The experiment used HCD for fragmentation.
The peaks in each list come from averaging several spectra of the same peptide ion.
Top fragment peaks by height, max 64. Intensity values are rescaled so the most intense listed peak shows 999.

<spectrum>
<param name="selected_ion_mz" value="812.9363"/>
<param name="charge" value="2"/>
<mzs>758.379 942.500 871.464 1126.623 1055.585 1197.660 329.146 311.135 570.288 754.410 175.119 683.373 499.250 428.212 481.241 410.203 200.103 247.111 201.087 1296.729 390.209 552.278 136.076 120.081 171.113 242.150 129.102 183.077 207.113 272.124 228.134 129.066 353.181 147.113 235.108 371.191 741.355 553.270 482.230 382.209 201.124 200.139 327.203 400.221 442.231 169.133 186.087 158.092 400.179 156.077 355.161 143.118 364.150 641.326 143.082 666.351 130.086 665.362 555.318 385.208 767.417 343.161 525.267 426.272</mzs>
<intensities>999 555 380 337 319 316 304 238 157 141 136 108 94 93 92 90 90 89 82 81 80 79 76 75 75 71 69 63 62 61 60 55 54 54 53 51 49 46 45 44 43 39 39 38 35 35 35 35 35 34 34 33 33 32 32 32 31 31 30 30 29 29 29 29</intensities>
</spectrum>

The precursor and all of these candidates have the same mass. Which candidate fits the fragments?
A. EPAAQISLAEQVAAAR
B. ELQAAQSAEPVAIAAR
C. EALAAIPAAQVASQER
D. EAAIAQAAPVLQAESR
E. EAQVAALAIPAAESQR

E

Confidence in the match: very high
Fragment assignments: 175.12 = y1+; 390.21 = y3+; 758.38 = y7+; 871.46 = y8+; 942.50 = y9+; 1055.59 = y10+; 1126.62 = y11+; 1197.66 = y12+; 1296.73 = y13+; 201.09 = b2+; 329.15 = b3+; 428.21 = b4+; 499.25 = b5+; 570.29 = b6+; 683.37 = b7+; 754.41 = b8+; 158.09 = y1-NH3+; 741.36 = y7-NH3+; 183.08 = b2-H2O+; 311.14 = b3-H2O+; 410.20 = b4-H2O+; 481.24 = b5-H2O+; 482.23 = b5-NH3+; 552.28 = b6-H2O+; 665.36 = b7-H2O+; 666.35 = b7-NH3+; 400.22 = a4+; 143.08 = int AA; 143.12 = int VA-CO; 171.11 = int VA; 200.10 = int AQ; 200.14 = int QV-CO; 228.13 = int QV; 242.15 = int VAA; 272.12 = int AAE; 327.20 = int AALA